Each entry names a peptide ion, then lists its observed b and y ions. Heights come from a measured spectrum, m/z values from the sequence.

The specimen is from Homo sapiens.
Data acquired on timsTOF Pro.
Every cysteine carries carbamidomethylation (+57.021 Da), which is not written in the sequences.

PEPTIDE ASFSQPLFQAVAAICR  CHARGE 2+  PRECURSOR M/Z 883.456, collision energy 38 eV
306.1448: 28 (b3)
335.1496: 31 (y2)
393.1768: 54 (b4)
448.2337: 53 (y3)
519.2708: 38 (y4)
521.2354: 88 (b5)
590.3079: 54 (y5)
618.2882: 54 (b6)
689.3763: 20 (y6)
731.3723: 21 (b7)
760.4134: 100 (y7)
878.4407: 41 (b8)
888.4720: 49 (y8)
1006.4993: 16 (b9)
1035.5404: 16 (y9)
1077.5364: 63 (b10)
1148.6245: 42 (y10)
1176.6047: 36 (b11)
1245.6772: 77 (y11)
1247.6418: 36 (b12)
1318.6790: 10 (b13)
1373.7358: 9 (y12)
1431.7631: 18 (b14)

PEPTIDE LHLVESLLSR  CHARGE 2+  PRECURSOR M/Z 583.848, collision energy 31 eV
251.1503: 36 (b2)
262.1510: 51 (y2)
364.2343: 86 (b3)
375.2350: 14 (y3)
463.3027: 17 (b4)
488.3191: 32 (y4)
575.3511: 29 (y5)
592.3453: 15 (b5)
704.3937: 7 (y6)
803.4622: 56 (y7)
916.5462: 100 (y8)
1053.6051: 16 (y9)

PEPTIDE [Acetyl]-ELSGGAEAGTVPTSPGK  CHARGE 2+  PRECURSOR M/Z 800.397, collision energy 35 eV
429.1980: 100 (b4)
557.2566: 76 (b6)
586.3195: 56 (y6)
686.2991: 44 (b7)
814.3577: 76 (b9)
914.4942: 82 (y10)
1014.4738: 80 (b11)
1043.5367: 82 (y11)

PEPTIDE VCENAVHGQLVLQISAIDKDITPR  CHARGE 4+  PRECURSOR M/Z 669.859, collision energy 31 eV
260.1064: 47 (b2)
365.2163: 100 (y6++)
422.7298: 42 (y7++)
479.2718: 78 (y8++)
486.3035: 24 (y4)
554.7639: 26 (b10++)
558.3064: 67 (y10++)
844.4523: 29 (y7)
867.3777: 21 (b8)
1002.5655: 41 (y18++)
1028.5735: 57 (y9)
1087.6183: 52 (y20++)
1108.5204: 57 (b10)
1115.6055: 26 (y10)
1228.6896: 30 (y11)

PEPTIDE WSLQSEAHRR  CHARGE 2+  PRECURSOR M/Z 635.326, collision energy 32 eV
274.1186: 100 (b2)
468.2790: 42 (y3)
539.3161: 95 (y4)
755.3907: 79 (y6)
883.4493: 46 (y7)
939.4319: 73 (b8)
996.5333: 49 (y8)
1083.5654: 77 (y9)
1095.5330: 42 (b9)

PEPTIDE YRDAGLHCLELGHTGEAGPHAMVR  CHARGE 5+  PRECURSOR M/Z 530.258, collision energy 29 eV
307.1656: 47 (y5++)
355.6920: 63 (y6++)
384.2027: 50 (y7++)
407.2037: 33 (b7++)
419.7213: 32 (y8++)
435.1987: 21 (b3)
476.2650: 22 (y4)
487.2191: 100 (b8++)
512.7533: 39 (y10++)
543.7611: 47 (b9++)
563.2573: 57 (b5)
608.2824: 25 (b10++)
631.8066: 23 (y12++)
676.3413: 57 (b6)
710.3766: 38 (y6)
767.3981: 50 (y7)
781.3806: 41 (y15++)
813.4002: 19 (b7)
838.4352: 10 (y8)
1024.4993: 38 (y10)
1086.5056: 44 (b20++)

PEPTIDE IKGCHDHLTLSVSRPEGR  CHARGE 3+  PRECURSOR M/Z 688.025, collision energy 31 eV
596.2973: 56 (b5)
676.3757: 100 (y12++)
711.3243: 35 (b6)
733.8892: 45 (y13++)
802.4186: 53 (y14++)
910.9446: 65 (y16++)
915.9676: 46 (b16++)

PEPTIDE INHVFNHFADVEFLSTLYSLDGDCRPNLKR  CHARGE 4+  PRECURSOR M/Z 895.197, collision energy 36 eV
365.1932: 64 (b3)
464.2616: 56 (b4)
472.2664: 89 (y7++)
505.2538: 79 (b8++)
540.7723: 38 (b9++)
558.2905: 100 (y9++)
598.2858: 69 (b10++)
647.8200: 60 (b11++)
672.3461: 11 (y11++)
712.3413: 51 (b12++)
715.8621: 60 (y12++)
785.8755: 26 (b13++)
797.3937: 69 (y13++)
842.4175: 36 (b14++)
853.9358: 53 (y14++)
862.4318: 23 (b7)
885.9335: 65 (b15++)
904.4596: 39 (y15++)
947.9756: 85 (y16++)
1004.5176: 11 (y17++)
1074.5311: 49 (b18++)
1078.0519: 20 (y18++)
1080.5374: 11 (b9)
1142.5731: 78 (y19++)
1192.1074: 82 (y20++)
1249.6208: 36 (y21++)
1285.1394: 47 (y22++)
1294.6327: 12 (b11)
1423.6753: 11 (b12)

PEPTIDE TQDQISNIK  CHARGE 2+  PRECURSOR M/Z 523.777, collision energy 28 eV
230.1135: 24 (b2)
260.1969: 11 (y2)
345.1405: 28 (b3)
374.2398: 4 (y3)
461.2718: 52 (y4)
473.1991: 15 (b4)
574.3559: 32 (y5)
586.2831: 9 (b5)
673.3151: 9 (b6)
702.4145: 23 (y6)
787.3581: 8 (b7)
817.4414: 100 (y7)
945.5000: 9 (y8)

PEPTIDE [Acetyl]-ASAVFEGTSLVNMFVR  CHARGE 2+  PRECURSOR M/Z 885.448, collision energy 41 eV
371.1925: 100 (b4)
518.2609: 53 (b5)
552.2963: 63 (y4)
666.3392: 66 (y5)
765.4076: 12 (y6)
878.4917: 38 (y7)
1066.5714: 27 (y9)
1123.5929: 92 (y10)
1252.6354: 46 (y11)
1349.6406: 24 (b13)
1399.7039: 33 (y12)

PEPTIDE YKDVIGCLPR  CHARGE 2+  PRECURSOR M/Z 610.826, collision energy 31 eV
407.1925: 41 (b3)
506.2609: 18 (b4)
545.2864: 25 (y4)
602.3079: 8 (y5)
619.3450: 27 (b5)
715.3920: 100 (y6)
814.4604: 12 (y7)
929.4873: 48 (y8)

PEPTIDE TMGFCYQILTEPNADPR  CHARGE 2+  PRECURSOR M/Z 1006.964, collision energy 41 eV
272.1717: 76 (y2)
290.1169: 24 (b3)
387.1987: 23 (y3)
437.1853: 8 (b4)
572.2787: 41 (y5)
597.2159: 32 (b5)
669.3315: 100 (y6)
798.3741: 38 (y7)
899.4218: 56 (y8)
1001.4219: 20 (b8)
1012.5058: 32 (y9)
1114.5060: 20 (b9)
1253.6484: 38 (y11)
1344.5963: 9 (b11)
1441.6490: 19 (b12)
1576.7424: 8 (y13)